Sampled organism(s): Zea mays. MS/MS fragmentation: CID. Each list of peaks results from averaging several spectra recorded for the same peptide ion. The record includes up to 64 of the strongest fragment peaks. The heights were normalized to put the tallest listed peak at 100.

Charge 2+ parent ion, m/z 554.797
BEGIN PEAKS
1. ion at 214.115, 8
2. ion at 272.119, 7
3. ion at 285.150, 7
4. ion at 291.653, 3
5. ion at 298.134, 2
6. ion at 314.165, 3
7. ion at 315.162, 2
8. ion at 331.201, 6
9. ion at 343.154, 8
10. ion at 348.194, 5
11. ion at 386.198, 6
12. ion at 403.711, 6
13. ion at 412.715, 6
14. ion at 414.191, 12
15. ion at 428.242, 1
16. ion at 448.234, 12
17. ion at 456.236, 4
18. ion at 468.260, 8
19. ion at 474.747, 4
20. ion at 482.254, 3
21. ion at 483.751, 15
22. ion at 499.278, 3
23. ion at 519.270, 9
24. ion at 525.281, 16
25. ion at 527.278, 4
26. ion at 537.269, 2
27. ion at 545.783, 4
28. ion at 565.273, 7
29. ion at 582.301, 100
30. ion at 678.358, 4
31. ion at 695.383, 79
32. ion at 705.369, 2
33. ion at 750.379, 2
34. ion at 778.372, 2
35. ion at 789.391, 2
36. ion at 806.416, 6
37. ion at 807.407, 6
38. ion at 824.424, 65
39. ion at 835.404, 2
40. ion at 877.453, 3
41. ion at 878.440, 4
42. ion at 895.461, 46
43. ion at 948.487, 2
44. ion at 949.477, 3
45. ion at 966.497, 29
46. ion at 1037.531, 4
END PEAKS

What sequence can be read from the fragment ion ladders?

At charge 2+, a precursor m/z of 554.797 gives a neutral mass of 1107.579 Da.

y ladder from the C-terminus, baseline water + proton = 19.018:
y 331.201: +312.183 = a mass that would fit R + R
y 468.260: +137.059 = H
y 525.281: +57.021 = G
y 582.301: +57.020 = G
y 695.383: +113.082 = L/I
y 824.424: +129.041 = E
y 895.461: +71.037 = A
y 966.497: +71.036 = A
y 1037.531: +71.034 = A
Difference between MH+ and the last y ion: 71.06 = A

For the b series, read from the N-terminus and start from a proton (1.007):
b 214.115: +213.108 = perhaps G + R, or N + V (order unknown)
b 285.150: +71.035 = A
b 414.191: +129.041 = E
b 527.278: +113.087 = L/I
b 778.372: +251.094 = perhaps H + N (order unknown)
Last b ion to MH+ minus water: 312.20 = a mass that would fit R + R

Partial sequence: AAAAELGGH{312.183}. Mass does not tell L from I, so L stands for either.

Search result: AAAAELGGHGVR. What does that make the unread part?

GVR weighs 312.191, for the gap of 312.183.
Total: 1107.579 Da calculated, 1107.579 Da from the precursor.

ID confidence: 0.99
Identified fragments: 331.201 y3 | 468.260 y4 | 525.281 y5 | 582.301 y6 | 291.653 y6++ | 695.383 y7 | 348.194 y7++ | 824.424 y8 | 412.715 y8++ | 895.461 y9 | 448.234 y9++ | 966.497 y10 | 483.751 y10++ | 1037.531 y11 | 519.270 y11++ | 214.115 b3 | 285.150 b4 | 414.191 b5 | 527.278 b6 | 778.372 b9 | 565.273 y6-NH3 | 678.358 y7-NH3 | 806.416 y8-H2O | 403.711 y8-H2O++ | 877.453 y9-H2O | 878.440 y9-NH3 | 948.487 y10-H2O | 949.477 y10-NH3 | 474.747 y10-H2O++ | 386.198 a5 | 499.278 a6 | 750.379 a9 | 545.783 precursor-H2O++ | 272.119 int AAE | 314.165 int AEL | 343.154 int AAAE | 807.407 y8-H2O isotope